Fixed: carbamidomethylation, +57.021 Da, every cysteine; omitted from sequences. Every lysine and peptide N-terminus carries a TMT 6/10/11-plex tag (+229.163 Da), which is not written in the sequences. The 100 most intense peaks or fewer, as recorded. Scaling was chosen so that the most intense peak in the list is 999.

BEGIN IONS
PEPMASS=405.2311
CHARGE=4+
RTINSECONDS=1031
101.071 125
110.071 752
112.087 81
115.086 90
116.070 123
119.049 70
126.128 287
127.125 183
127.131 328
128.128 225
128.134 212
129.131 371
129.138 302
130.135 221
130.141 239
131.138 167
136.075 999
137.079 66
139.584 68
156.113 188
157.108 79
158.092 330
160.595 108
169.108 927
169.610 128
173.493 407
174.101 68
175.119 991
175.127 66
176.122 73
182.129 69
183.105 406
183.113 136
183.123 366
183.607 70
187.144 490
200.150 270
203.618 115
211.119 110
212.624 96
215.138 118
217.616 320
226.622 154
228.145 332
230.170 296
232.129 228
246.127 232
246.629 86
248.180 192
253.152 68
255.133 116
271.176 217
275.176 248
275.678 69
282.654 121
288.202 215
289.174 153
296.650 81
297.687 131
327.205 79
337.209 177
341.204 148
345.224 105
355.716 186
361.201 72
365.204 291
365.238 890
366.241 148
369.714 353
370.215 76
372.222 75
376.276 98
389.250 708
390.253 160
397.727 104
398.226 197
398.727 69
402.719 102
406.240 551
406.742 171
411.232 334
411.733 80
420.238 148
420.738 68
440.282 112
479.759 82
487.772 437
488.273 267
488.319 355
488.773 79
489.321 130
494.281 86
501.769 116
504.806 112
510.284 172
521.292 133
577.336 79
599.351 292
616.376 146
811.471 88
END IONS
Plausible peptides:
* RAHSGTYQVTLR: 99%
Chemical formula: C67[13C]4H117N22[15N]O20; Calculated monoisotopic mass: 1616.8950 Da; Explained intensity: 48%; Backbone bonds with an ion: 9 of 11; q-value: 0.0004; Observed mass: 1616.895 Da
Peak assignments: imm(Y) (136.08), y1 (175.12), imm(H) (110.07), y3 (389.25), reporter (129.13), y4 (488.32), b5 2+ (369.71), b6-H2O 2+ (411.23), y1-NH3 (158.09), reporter (127.13), reporter (129.14), cleaved tag (230.17), y5-NH3 (599.35), reporter (126.13), reporter (130.14), reporter (128.13), reporter (130.14), y2-NH3 (271.18), y2 (288.20), reporter (128.13), reporter (127.13), reporter (131.14), y3 M+1 (390.25), b3-NH3 2+ (289.17), b6 2+ (420.24), b4 2+ (341.20), y5 (616.38), b3 2+ (297.69), y4 M+1 (489.32), imm(Q) (101.07), b7 2+ (501.77), b2-NH3 (440.28), imm(R-NH3) (112.09), b6-H2O 2+ M+1 (411.73), b3-NH3 (577.34), y1-H2O (157.11), b5 2+ M+1 (370.22), y3-NH3 (372.22), y1 M+1 (176.12), b5-NH3 2+ (361.20), b6 2+ M+1 (420.74), imm(Y) M+1 (137.08)

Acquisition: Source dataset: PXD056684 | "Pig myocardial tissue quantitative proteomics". The material is from Sus scrofa domesticus. Recorded for this sample: strain: Large White; material: myocardial tissue. enzyme=trypsin. Which instrument and fragmentation? Orbitrap Fusion and HCD.